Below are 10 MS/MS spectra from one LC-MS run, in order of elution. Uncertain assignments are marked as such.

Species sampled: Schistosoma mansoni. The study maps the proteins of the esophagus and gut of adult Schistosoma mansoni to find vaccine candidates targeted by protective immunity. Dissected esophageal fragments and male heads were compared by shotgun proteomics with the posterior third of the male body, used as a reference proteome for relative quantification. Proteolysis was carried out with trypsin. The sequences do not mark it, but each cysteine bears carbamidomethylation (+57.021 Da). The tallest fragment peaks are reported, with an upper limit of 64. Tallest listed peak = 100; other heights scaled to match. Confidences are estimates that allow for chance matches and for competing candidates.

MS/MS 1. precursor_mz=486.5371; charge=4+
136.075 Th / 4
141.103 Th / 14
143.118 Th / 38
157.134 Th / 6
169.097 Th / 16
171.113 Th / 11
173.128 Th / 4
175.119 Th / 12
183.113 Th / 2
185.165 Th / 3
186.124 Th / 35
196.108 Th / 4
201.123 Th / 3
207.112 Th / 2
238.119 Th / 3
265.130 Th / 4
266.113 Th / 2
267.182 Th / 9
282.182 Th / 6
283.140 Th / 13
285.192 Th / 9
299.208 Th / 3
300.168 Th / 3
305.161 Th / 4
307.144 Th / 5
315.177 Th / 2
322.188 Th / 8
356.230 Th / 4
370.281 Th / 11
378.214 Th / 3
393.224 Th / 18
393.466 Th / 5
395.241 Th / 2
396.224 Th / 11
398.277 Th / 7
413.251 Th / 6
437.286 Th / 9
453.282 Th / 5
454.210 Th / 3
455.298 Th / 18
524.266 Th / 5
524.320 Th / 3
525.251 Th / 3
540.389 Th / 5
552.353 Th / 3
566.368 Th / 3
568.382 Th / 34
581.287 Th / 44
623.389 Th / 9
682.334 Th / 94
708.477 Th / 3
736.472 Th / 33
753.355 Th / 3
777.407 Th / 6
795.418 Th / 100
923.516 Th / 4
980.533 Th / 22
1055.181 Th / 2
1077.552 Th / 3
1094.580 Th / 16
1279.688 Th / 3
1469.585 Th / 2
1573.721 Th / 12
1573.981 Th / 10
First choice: AVGKVIPALNGKLTGMAFR (99%)
Formula: C88H151N25O22S
Precursor error: +0.3 ppm
Intensity explained: 80%
Cleavages seen: 15 of 18
Peaks accounted for:
141.103 int. PA-CO
143.118 a2
169.097 int. PA
171.113 b2
175.119 y1
186.124 int. GK
282.182 int. IPA
285.192 int. VGK
299.208 int. GKL
300.168 int. NGK
305.161 y2-NH3
322.188 y2
356.230 b4
393.224 y3
396.224 int. PALN
398.277 int. GKVI
413.251 int. LNGK
437.286 b5-H2O
455.298 b5
524.266 y4
540.389 a6
568.382 b6
581.287 y5
682.334 y6
708.477 a8
736.472 b8
777.407 y7-H2O
795.418 y7
923.516 y8
980.533 y9
1077.552 y10-NH3
1094.580 y10

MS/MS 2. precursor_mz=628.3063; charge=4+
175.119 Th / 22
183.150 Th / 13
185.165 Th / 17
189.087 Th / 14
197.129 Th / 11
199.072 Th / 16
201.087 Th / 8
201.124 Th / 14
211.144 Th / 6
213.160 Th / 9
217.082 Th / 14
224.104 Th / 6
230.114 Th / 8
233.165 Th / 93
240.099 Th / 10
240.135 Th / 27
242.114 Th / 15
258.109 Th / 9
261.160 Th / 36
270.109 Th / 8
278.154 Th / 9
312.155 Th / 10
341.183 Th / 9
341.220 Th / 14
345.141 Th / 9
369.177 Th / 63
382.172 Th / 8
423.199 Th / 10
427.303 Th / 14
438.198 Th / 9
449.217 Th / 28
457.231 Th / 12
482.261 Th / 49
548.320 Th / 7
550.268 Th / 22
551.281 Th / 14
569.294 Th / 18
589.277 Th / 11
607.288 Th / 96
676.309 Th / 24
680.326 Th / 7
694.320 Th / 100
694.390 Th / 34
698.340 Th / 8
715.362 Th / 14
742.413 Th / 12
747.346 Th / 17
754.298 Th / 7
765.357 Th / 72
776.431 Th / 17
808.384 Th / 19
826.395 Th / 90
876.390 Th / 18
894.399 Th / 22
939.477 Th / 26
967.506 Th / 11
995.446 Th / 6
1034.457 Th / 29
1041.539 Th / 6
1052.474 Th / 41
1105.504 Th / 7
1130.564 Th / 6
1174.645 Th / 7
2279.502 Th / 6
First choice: IFPAAELSEQISTAGTEASGTGNMK (90%)
Formula: C106H172N28O40S
Precursor error: -1.8 ppm
Intensity explained: 66%
Cleavages seen: 11 of 24
Peaks accounted for:
189.087 int. ST
199.072 int. SE-H2O
201.087 int. AE
201.124 int. LS
217.082 int. SE
230.114 int. TAG
233.165 a2
240.099 int. EQ-H2O
240.135 int. PAA
258.109 int. EQ
261.160 b2
278.154 y2
345.141 int. SEQ
369.177 int. PAAE
449.217 y4
482.261 int. PAAEL
550.268 y5
569.294 int. PAAELS
589.277 y6-H2O
607.288 y6
676.309 y7-H2O
694.320 y7
742.413 b7
747.346 y8-H2O
765.357 y8
876.390 y9-H2O
894.399 y9
995.446 y10
1034.457 y11-H2O
1052.474 y11
1105.504 y12-H2O

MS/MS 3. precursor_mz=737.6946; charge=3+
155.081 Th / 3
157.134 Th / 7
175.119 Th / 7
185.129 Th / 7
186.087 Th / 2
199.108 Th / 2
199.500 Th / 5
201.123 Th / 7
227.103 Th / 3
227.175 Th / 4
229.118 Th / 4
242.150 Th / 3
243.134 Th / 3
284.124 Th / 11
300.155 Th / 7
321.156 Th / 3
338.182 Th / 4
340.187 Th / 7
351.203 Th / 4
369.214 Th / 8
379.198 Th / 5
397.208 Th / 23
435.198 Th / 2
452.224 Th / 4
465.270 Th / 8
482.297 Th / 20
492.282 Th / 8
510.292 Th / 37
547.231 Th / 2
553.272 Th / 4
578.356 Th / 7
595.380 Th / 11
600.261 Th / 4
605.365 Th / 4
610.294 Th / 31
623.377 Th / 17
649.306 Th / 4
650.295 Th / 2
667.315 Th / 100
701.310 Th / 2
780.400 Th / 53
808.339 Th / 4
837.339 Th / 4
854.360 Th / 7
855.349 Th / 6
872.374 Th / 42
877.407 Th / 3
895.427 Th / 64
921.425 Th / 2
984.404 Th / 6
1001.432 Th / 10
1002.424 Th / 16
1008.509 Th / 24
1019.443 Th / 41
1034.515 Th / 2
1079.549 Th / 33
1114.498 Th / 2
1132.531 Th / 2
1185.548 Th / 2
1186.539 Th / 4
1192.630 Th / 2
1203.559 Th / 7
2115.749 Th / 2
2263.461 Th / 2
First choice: TPNGTETGNFLALDLGGTNYR (99%)
Formula: C95H147N27O34
Precursor error: +0.7 ppm
Intensity explained: 70%
Cleavages seen: 15 of 20
Peaks accounted for:
157.134 int. LA-CO
175.119 y1
185.129 int. LA
199.108 b2
201.123 int. LD-CO
229.118 int. LD
300.155 int. ALD
321.156 y2-NH3
338.182 y2
435.198 y3-NH3
452.224 y3
553.272 y4
600.261 b6
610.294 y5
649.306 y6-H2O
650.295 y6-NH3
667.315 y6
701.310 b7
780.400 y7
854.360 b9-H2O
855.349 b9-NH3
872.374 b9
895.427 y8
1001.432 b10-H2O
1002.424 b10-NH3
1008.509 y9
1019.443 b10
1079.549 y10
1132.531 b11
1185.548 b12-H2O
1186.539 b12-NH3
1192.630 y11
1203.559 b12

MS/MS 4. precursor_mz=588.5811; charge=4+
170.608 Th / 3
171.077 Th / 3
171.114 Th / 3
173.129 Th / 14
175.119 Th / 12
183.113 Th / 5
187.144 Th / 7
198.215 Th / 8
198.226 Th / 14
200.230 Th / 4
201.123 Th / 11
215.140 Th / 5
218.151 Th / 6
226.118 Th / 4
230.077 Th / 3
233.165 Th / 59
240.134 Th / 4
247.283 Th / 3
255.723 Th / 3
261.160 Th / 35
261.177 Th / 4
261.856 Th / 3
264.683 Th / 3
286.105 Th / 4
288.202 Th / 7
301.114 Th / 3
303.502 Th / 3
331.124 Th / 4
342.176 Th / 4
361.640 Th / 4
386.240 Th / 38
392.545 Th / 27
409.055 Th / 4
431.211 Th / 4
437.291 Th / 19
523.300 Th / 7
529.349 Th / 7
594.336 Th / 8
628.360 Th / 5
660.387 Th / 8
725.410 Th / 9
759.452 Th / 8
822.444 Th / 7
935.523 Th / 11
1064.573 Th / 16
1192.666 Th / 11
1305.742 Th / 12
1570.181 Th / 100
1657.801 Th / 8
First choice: LFVTNDAATILKELEVAHPAAK (90%)
Formula: C107H175N27O32
Precursor error: +2.4 ppm
Intensity explained: 45%
Cleavages seen: 10 of 21
Peaks accounted for:
171.114 int. VA
187.144 int. TI-CO
201.123 y2-NH3
215.140 int. TI
218.151 y2
230.077 int. ND
233.165 a2
240.134 int. PAA
261.160 b2
301.114 int. NDA
331.124 int. TND
386.240 y4
523.300 y5
594.336 y6
822.444 y8
935.523 y9
1064.573 y10
1192.666 y11
1305.742 y12

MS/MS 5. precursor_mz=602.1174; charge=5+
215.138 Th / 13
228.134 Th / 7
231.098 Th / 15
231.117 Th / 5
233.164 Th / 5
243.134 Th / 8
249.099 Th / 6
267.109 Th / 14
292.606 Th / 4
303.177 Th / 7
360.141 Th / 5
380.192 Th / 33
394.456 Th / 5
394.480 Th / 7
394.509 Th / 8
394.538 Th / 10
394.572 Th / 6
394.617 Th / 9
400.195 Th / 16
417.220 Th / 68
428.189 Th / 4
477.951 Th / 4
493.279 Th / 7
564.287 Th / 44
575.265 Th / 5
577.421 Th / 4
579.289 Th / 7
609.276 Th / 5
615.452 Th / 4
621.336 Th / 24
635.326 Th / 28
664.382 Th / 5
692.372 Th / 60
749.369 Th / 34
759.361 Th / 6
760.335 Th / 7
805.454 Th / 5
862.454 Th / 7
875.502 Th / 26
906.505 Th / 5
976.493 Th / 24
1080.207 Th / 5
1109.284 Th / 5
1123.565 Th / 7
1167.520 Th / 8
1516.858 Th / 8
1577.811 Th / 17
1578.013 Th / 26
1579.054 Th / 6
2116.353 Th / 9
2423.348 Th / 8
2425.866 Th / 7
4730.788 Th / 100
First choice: IEHIQALTEELNKLNHFNINAFNQR (99%)
Formula: C133H208N40O40
Precursor error: +1.2 ppm
Intensity explained: 57%
Cleavages seen: 15 of 24
Peaks accounted for:
215.138 a2
228.134 int. LN
231.098 int. TE
243.134 b2
249.099 int. EH-H2O
267.109 int. EH
303.177 y2
360.141 int. TEE
380.192 b3
400.195 y3-NH3
417.220 y3
493.279 b4
564.287 y4
621.336 b5
635.326 y5
664.382 a6
692.372 b6
749.369 y6
805.454 b7
862.454 y7
906.505 b8
976.493 y8
1123.565 y9

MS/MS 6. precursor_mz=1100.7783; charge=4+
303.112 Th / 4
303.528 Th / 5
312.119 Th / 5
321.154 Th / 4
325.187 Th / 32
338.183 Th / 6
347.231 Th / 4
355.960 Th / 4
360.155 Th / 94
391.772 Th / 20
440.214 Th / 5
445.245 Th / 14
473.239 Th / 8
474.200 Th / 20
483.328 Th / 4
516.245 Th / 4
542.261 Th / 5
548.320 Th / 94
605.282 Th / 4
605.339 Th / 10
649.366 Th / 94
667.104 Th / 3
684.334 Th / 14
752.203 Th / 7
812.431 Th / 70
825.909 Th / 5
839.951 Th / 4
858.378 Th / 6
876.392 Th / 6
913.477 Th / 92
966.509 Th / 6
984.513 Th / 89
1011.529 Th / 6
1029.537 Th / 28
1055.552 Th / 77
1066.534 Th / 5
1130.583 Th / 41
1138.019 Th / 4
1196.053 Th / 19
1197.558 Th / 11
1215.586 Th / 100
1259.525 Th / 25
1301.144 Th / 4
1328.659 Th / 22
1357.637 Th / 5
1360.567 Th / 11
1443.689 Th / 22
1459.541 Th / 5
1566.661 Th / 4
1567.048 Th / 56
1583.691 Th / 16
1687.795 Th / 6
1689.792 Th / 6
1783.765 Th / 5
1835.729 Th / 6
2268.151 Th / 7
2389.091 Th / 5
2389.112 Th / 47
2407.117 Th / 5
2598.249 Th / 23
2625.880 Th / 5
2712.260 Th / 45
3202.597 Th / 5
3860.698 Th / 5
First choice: KILQACESVTPNEDSHTLSYDPLNPFDICAATYTPIYR (90%)
Formula: C194H295N49O64S2
Precursor error: +1.5 ppm
Intensity explained: 70%
Cleavages seen: 15 of 37
Peaks accounted for:
303.112 int. CAA
321.154 y2-NH3
325.187 y5²⁺
338.183 y2
360.155 int. PFD
440.214 int. DPLN
473.239 int. PFDI
474.200 int. NPFD
483.328 b4
548.320 y4
649.366 y5
684.334 int. PLNPFD
812.431 y6
913.477 y7
966.509 y8-H2O
984.513 y8
1011.529 b9-H2O
1029.537 b9
1055.552 y9
1130.583 b10
1197.558 y10-H2O
1215.586 y10
1328.659 y11
1443.689 y12
1687.795 y14
2389.091 b21

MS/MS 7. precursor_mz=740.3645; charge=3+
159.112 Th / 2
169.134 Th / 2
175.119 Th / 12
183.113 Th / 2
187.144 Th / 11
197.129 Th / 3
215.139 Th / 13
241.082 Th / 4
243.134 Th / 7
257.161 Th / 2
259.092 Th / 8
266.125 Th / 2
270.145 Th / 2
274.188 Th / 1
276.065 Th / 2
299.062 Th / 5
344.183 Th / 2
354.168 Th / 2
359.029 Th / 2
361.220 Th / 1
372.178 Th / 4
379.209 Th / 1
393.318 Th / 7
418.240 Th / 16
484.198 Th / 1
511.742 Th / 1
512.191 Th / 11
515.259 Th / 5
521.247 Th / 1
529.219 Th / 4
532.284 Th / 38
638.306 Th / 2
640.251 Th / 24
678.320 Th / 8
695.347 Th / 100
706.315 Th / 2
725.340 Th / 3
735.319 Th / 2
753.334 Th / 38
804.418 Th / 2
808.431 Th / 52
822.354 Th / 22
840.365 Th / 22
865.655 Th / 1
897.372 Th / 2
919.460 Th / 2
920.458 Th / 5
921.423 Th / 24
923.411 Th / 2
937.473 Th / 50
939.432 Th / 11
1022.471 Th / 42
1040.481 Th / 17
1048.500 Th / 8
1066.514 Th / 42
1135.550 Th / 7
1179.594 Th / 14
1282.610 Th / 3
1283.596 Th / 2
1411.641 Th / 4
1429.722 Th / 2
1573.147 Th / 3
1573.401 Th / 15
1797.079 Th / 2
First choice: DCVHQLSVTLEELYNGSVR (99%)
Formula: C94H151N27O33S
Precursor error: +1.3 ppm
Intensity explained: 91%
Cleavages seen: 16 of 18
Peaks accounted for:
175.119 y1
187.144 int. TL-CO
197.129 int. TL-H2O
215.139 int. TL
241.082 int. EE-H2O
243.134 int. LE
257.161 y2-NH3
259.092 int. EE
266.125 int. HQ
274.188 y2
276.065 b2
344.183 int. TLE
354.168 int. LEE-H2O
361.220 y3
372.178 int. LEE
379.209 int. HQL
418.240 y4
484.198 a4
511.742 b9-H2O²⁺
512.191 b4
515.259 y5-NH3
532.284 y5
640.251 b5
678.320 y6-NH3
695.347 y6
725.340 a6
735.319 b6-H2O
753.334 b6
808.431 y7
822.354 b7-H2O
840.365 b7
919.460 y8-H2O
921.423 b8-H2O
937.473 y8
939.432 b8
1022.471 b9-H2O
1040.481 b9
1048.500 y9-H2O
1066.514 y9
1135.550 b10-H2O
1179.594 y10
1282.610 b11
1411.641 b12

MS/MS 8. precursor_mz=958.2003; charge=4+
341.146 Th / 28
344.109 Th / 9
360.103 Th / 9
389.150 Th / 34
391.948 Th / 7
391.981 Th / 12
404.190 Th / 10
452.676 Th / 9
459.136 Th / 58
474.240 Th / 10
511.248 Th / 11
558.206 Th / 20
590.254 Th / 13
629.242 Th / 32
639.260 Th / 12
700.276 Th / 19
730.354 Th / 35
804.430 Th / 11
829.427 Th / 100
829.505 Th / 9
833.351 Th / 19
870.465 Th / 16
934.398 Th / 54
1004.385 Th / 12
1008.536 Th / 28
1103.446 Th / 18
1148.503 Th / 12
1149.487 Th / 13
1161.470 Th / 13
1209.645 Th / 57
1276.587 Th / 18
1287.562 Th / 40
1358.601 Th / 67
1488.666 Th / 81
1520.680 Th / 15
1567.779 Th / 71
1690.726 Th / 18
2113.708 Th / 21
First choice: IM(ox)RPTDVPDQGLLCDLLWSDPDKDVTGWGENDR (90%)
Formula: C164H253N45O57S2
Precursor error: -0.1 ppm
Intensity explained: 42%
Cleavages seen: 10 of 32
Peaks accounted for:
341.146 int. PDQ
389.150 int. LCD
404.190 y3
511.248 int. PDQGL
590.254 y5
730.354 b6
829.427 b7
833.351 y7
934.398 y8
1148.503 y10
1276.587 y11
1488.666 y13
1690.726 y15

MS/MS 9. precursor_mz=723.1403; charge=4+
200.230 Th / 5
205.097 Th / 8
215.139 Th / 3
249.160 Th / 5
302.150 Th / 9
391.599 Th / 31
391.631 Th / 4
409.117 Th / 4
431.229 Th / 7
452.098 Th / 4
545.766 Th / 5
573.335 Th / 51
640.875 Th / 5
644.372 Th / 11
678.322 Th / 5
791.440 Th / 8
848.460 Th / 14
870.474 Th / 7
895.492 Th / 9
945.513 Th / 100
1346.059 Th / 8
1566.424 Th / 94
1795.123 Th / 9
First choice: KLAVNM(ox)VPFPRLHFFMPGFAPLTSR (35%); else KLAVNMVPFPRLHFFM(ox)PGFAPLTSR (25%); else none of these (40%)
These differ only in where the modification sits.
Peaks accounted for for the first candidate:
205.097 int. GF
215.139 int. LT
302.150 int. PGF
573.335 y5
644.372 y6
791.440 y7
848.460 y8
945.513 y9

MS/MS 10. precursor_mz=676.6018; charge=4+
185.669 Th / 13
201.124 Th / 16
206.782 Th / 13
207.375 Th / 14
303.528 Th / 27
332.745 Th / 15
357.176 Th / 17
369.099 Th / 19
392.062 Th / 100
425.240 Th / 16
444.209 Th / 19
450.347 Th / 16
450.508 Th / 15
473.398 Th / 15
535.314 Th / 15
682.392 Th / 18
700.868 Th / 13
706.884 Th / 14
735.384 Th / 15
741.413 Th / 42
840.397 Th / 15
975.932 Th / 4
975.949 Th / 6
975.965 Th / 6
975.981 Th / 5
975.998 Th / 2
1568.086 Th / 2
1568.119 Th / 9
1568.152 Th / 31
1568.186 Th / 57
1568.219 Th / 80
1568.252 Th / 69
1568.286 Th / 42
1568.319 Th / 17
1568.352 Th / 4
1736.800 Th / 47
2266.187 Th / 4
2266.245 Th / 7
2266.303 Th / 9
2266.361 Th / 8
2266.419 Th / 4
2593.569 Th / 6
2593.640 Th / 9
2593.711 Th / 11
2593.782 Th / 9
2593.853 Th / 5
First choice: SLQDIIAILGMDELSEEDRLTVSR (60%); else none of these (40%)
Peaks accounted for:
201.124 b2
444.209 b4
741.413 b7
840.397 y14²⁺
1736.800 y15